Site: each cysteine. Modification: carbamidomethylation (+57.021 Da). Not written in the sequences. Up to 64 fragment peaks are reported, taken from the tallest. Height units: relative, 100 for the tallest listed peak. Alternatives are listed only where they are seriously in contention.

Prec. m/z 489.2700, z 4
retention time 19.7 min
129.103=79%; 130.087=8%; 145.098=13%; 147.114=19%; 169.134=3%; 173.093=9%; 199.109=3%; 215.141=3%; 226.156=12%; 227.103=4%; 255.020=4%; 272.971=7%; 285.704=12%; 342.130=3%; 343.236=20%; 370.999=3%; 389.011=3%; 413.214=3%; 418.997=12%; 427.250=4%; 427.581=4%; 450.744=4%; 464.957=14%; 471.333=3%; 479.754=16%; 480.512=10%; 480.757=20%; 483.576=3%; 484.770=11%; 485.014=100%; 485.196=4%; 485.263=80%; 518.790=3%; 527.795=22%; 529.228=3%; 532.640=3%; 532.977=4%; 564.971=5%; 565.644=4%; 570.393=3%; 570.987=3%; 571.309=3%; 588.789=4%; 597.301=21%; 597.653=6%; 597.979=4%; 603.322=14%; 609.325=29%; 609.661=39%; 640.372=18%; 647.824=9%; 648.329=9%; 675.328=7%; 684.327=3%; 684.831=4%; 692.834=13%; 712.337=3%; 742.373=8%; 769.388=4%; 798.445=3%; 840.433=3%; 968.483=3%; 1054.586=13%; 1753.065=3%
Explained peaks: [(147.114, "y1 +K"), (343.236, "y3 +PV"), (471.333, "y4 +K"), (570.393, "y5 +V"), (285.704, "y5++"), (1054.586, "y9"), (527.795, "y9++"), (640.372, "y11++ +PK"), (427.250, "y11+++"), (798.445, "y14++ +STK"), (532.640, "y14+++"), (570.987, "y15+++ +D"), (609.325, "y16+++ +D"), (675.328, "b6"), (450.744, "b8++ +PK"), (692.834, "b12++"), (742.373, "b13++ +V"), (603.322, "b16+++ +KPV"), (129.103, "y1-H2O"), (130.087, "y1-NH3"), (518.790, "y9-H2O++"), (227.103, "b2-NH3"), (342.130, "b3-NH3"), (529.228, "b5-H2O"), (684.327, "b12-NH3++"), (484.770, "parent-H2O++++"), (485.014, "parent-NH3++++"), (226.156, "int(KP)"), (427.581, "y11+++ isotope"), (485.263, "parent-NH3++++ isotope"), (532.977, "y14+++ isotope"), (609.661, "y16+++ isotope"), (684.831, "b12-NH3++ isotope")]
Sequence: KDDSTKPKPEEEVKPVK
Estimated confidence: confident
Other candidates: n/a
Modifications: none | Cleavages seen: 9 of 16 | From protein: BRO1 domain-containing protein BROX (BROX, Q5VW32) | Species: Homo sapiens | Observed mass: 1953.051 Da | Order taken from the database: S4-K6, P7-K8, P9-E12, P15-V16

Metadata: Taxonomy: Homo sapiens. Tandem mass spectra were obtained by HCD.